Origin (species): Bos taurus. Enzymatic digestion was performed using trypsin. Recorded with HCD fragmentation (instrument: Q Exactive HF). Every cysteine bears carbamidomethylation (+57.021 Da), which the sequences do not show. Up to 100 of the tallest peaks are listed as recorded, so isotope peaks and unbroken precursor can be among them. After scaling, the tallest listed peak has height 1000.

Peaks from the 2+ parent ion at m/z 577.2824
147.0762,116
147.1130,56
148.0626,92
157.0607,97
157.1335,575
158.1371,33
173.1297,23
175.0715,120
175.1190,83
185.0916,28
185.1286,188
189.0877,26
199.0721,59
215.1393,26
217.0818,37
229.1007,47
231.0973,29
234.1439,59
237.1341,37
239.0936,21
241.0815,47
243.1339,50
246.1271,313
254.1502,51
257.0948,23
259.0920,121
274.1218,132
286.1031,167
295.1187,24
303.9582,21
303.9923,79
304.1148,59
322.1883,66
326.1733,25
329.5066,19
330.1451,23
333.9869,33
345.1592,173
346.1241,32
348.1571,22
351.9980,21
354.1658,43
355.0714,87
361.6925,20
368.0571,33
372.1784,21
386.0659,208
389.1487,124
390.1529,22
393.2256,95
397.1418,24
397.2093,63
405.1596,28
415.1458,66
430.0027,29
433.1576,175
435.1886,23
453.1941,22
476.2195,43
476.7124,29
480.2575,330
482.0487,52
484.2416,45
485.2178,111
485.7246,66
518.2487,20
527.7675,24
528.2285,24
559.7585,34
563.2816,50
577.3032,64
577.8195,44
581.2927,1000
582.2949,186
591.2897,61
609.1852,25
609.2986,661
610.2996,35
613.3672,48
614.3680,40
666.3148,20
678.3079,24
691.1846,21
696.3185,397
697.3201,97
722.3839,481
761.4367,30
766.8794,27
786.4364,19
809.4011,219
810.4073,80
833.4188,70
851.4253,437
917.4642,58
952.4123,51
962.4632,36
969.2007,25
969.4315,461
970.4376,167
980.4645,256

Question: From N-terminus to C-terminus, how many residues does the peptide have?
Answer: 10 residues.

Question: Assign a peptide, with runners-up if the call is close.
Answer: AICIDPSYSK
Estimated probability: 0.99

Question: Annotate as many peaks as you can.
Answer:
147.1130	y1
157.1335	a2
158.1371	a2 M+1
185.1286	b2
234.1439	y2
326.1733	int(IDP)
330.1451	int(PSY-H2O)
345.1592	b3
348.1571	int(PSY)
389.1487	int(CID)
390.1529	int(CID) M+1
397.2093	y3
435.1886	int(PSYS)
476.2195	y8-H2O++
476.7124	y8-NH3++
484.2416	y4
485.2178	y8++
563.2816	y5-H2O
581.2927	y5
582.2949	y5 M+1
678.3079	y6-H2O
696.3185	y6
697.3201	y6 M+1
809.4011	y7
810.4073	y7 M+1
952.4123	y8-NH3
969.4315	y8
970.4376	y8 M+1
Likely interfering peptide: SSEEIESAFR, 2+, precursor 577.77. Ions: b2 175.0715, y1 175.1190, b3 304.1148, y2 322.1883, y3 393.2256, b4 433.1576, y4 480.2575, y5 609.2986, y6 722.3839, y7 851.4253, y8 980.4645